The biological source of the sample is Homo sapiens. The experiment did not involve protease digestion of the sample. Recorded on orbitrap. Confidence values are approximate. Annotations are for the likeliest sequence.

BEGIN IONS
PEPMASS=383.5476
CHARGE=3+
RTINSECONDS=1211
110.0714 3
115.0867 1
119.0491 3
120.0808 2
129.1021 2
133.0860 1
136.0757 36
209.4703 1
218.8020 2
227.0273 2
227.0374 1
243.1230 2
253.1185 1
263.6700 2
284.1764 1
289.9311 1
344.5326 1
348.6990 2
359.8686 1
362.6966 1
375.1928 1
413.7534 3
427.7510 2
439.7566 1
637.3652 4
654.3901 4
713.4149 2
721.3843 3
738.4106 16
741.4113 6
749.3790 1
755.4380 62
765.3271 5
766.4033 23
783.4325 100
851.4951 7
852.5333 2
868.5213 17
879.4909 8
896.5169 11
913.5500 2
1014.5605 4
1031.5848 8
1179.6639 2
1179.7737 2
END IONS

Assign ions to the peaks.
253.12: y2 | 263.67: b4++ | 654.39: b5 | 783.43: b6 | 896.52: b7 | 637.37: b5-NH3 | 766.40: b6-NH3 | 879.49: b7-NH3 | 439.76: b7-H2O++ | 755.44: a6 | 868.52: a7 | 136.08: Y immonium

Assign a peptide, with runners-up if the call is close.
RRRGQELYA - confident

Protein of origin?
WD repeat- and FYVE domain-containing protein 4 (WDFY4, Q6ZS81), residues 2231 to 2239.

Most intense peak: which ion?
mz=783.4325; ion=b6; description=the first 6 residues (RRRGQE), charge 1+